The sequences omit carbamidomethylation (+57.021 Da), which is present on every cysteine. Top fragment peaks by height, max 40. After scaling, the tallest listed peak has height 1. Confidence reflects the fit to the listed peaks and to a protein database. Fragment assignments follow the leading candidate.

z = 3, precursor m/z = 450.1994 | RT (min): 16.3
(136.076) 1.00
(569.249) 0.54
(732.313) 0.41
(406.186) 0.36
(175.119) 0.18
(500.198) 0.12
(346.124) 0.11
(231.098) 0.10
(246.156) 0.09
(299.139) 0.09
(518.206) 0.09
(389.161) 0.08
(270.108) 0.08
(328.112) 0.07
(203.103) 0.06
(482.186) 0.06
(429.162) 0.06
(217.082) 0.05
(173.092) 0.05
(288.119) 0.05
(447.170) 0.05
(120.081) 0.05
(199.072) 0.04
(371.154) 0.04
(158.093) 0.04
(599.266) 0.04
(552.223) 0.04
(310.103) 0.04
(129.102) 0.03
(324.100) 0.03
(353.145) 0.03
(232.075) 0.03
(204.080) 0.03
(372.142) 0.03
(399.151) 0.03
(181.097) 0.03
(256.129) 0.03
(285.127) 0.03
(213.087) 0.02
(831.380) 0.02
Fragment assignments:
imm Y	136.076
y4	569.249
y5	732.313
y3	406.186
y1	175.119
b5-H2O	500.198
b3	346.124
b2	231.098
y2	246.156
b5	518.206
y3-NH3	389.161
DTA-H2O internal	270.108
b3-H2O	328.112
a2	203.103
b4-H2O	429.162
DT internal	217.082
TA internal	173.092
DTA internal	288.119
b4	447.170
DT-H2O internal	199.072
y1-NH3	158.093
b6-H2O	599.266
y4-NH3	552.223
YC internal	324.100
CA internal	232.075
CA-CO internal	204.080
y4²⁺	285.127
b2-H2O	213.087
y6	831.380
Best match: TEDTAVYYCAR 99%
Calculated mass: 1347.5765 Da
Precursor error: -0.1 ppm
Bond coverage: 9 of 10

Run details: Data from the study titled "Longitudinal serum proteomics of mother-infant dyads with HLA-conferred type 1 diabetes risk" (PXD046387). Source organism: Homo sapiens. Experimental condition: material: cord blood serum; clinical group: HLA-conferred type 1 diabetes risk; time: birth. Proteins were digested with trypsin. Instrument used: Q Exactive HF. Fragmentation used: HCD.